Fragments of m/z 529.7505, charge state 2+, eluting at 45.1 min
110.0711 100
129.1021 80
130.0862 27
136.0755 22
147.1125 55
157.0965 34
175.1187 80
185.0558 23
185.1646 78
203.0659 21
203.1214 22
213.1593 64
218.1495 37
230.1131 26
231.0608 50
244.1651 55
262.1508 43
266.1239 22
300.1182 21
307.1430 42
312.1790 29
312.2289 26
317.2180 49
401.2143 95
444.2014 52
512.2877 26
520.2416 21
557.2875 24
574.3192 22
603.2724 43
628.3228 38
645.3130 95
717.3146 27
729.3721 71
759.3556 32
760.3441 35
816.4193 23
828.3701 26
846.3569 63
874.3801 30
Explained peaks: 147.1125 (y(1) +K) | 307.1430 (y(2) +C[Carbamidomethyl]) | 444.2014 (y(3) +H) | 557.2875 (y(4) +L) | 628.3228 (y(5) +A) | 729.3721 (y(6) +T) | 231.0608 (b(2) +DD) | 129.1021 (y(1)-H2O) | 130.0862 (y(1)-NH3) | 203.0659 (a(2)) | 110.0711 (immonium H)
Shortlist:
1. DDVTALHC[Carbamidomethyl]K [high]
Error: +0.2 ppm | Intensity explained: 32% | Bonds covered: 7 of 8 | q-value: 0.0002 | Residues whose order the peaks leave open: none
Probably mixed in: SPDNPMNQR, 2+, precursor 529.74. Ions: 175.1187 (y(1)) | 300.1182 (b(3)) | 645.3130 (y(5)) | 759.3556 (y(6)) | 874.3801 (y(7))

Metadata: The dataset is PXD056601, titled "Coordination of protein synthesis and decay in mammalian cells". The sample analysed here came from Mus musculus. The peptides result from digestion with trypsin. For these measurements the instrument was Orbitrap Exploris 480 and fragmentation was done by HCD.